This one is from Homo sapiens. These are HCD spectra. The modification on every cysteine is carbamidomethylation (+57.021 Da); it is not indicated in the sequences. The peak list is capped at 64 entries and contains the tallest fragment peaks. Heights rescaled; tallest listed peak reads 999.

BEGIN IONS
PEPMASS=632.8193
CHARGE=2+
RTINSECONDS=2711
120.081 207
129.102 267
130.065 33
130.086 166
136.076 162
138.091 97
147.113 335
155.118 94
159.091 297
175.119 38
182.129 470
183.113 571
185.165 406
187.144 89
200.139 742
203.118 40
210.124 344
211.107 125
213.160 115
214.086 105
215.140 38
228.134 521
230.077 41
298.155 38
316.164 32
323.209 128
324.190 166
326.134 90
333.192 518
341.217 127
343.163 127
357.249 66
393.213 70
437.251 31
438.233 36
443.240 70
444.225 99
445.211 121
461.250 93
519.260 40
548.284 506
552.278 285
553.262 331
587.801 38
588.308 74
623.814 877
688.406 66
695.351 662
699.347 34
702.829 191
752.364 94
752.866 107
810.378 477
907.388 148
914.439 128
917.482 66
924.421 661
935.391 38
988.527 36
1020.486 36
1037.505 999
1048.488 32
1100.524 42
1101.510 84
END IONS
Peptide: QVLNDFSQWK (0.99)
Elemental formula: C58H85N15O17; Monoisotopic mass: 1263.6248 Da; Precursor error: -0.6 ppm; Protein: Disintegrin and metalloproteinase domain-containing protein 21 (ADAM21, Q9UKJ8); Residues: 274-283; Species: Homo sapiens; Order not fixed by the main ion series: Q1-V2
What each peak is:
y8 1037.505
precursor-H2O^2 623.814
a2 200.139
y5 695.351
y7 924.421
b2 228.134
y2 333.192
y4 548.284
y6 810.378
internal VL-CO 185.165
b2-H2O 210.124
y1 147.113
b5-NH3 553.262
immonium W 159.091
b5-H2O 552.278
y1-H2O 129.102
immonium F 120.081
b3-NH3 324.190
y1-NH3 130.086
y7-NH3 907.388
b8-H2O 914.439
b3-H2O 323.209
b3 341.217
internal LND 343.163
b2-NH3 211.107
internal VL 213.160
y3-NH3 444.225
y3 461.250
y3-H2O 443.240
b9-H2O 1100.524
internal ND 230.077
y8^2 519.260
b4-NH3 438.233
y8-NH3 1020.486
b6-H2O 699.347
y2-NH3 316.164
b4-H2O 437.251